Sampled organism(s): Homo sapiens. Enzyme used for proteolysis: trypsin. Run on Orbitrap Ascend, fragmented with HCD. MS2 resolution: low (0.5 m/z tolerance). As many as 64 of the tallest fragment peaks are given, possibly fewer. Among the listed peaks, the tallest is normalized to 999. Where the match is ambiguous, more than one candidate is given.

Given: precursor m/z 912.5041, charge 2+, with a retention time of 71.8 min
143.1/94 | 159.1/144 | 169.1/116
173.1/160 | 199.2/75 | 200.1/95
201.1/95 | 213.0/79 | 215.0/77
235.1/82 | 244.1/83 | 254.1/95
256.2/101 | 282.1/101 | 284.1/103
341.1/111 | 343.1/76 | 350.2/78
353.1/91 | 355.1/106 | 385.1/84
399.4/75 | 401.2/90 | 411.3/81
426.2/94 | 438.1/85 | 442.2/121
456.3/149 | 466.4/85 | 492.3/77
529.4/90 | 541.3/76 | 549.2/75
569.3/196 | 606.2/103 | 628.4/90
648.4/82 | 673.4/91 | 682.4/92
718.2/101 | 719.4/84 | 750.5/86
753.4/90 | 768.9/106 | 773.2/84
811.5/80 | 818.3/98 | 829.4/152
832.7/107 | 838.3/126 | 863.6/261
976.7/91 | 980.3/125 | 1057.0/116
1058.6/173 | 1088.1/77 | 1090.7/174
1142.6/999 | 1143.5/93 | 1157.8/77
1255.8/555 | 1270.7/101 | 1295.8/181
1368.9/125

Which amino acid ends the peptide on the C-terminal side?
Arginine, written R.

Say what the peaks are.
y6 719.4
y8^2 466.4
y10 1142.6
y11 1255.8
y11^2 628.4
y12 1368.9
y14^2 768.9
b2 173.1
b4 385.1
b5 456.3
b6 569.3
b7 682.4
b5-18 438.1
a6 541.3
y10 M+1 1143.5

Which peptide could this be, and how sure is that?
TADPAILPNVLIC[Carbamidomethyl]LASR
Reliability: high
Other contenders: none

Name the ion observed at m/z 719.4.
m/z 719.4: y6, the last 6 residues (ICLASR), charge 1+.

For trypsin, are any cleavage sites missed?
Missed sites: 0.

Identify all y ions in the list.
y6, y8, y10, y11, y12 and y14.